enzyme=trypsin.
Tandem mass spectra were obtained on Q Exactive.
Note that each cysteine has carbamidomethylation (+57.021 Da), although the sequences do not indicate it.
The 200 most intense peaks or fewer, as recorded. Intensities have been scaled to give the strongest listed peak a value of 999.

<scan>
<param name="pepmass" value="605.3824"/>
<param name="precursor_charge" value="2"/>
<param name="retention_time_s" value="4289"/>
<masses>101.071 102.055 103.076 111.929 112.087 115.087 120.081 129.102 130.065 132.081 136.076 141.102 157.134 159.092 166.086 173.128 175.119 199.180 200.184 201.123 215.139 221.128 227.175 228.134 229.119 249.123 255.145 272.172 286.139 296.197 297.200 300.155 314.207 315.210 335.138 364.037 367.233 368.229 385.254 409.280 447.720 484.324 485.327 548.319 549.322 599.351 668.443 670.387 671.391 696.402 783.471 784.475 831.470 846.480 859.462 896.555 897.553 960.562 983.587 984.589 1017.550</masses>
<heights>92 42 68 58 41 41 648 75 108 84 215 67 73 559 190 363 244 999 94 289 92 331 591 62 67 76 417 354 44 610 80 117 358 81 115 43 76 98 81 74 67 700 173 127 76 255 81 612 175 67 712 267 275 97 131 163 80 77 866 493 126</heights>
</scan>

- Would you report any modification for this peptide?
  No, none to report.

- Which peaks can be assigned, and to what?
  Imm-R-17 = 112.087; internal LS-28 = 173.128; y1 = 175.119; a2 = 199.180; a2 M+1 = 200.184; internal LS = 201.123; b2 = 227.175; y2-17 = 255.145; y2 = 272.172; internal ADV = 286.139; b3-18 = 296.197; b3-18 M+1 = 297.200; internal LAD = 300.155; b3 = 314.207; b3 M+1 = 315.210; y3-17 = 368.229; y3 = 385.254; b4-18 = 409.280; y4 = 484.324; y4 M+1 = 485.327; y5 = 599.351; y6 = 670.387; y6 M+1 = 671.391; y7 = 783.471; y7 M+1 = 784.475; y8 = 896.555; y8 M+1 = 897.553; y9 = 983.587; y9 M+1 = 984.589

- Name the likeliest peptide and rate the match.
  {"LLSILADVLPR": 0.99}

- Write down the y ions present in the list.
  y1, y2, y3, y4, y5, y6, y7, y8 and y9.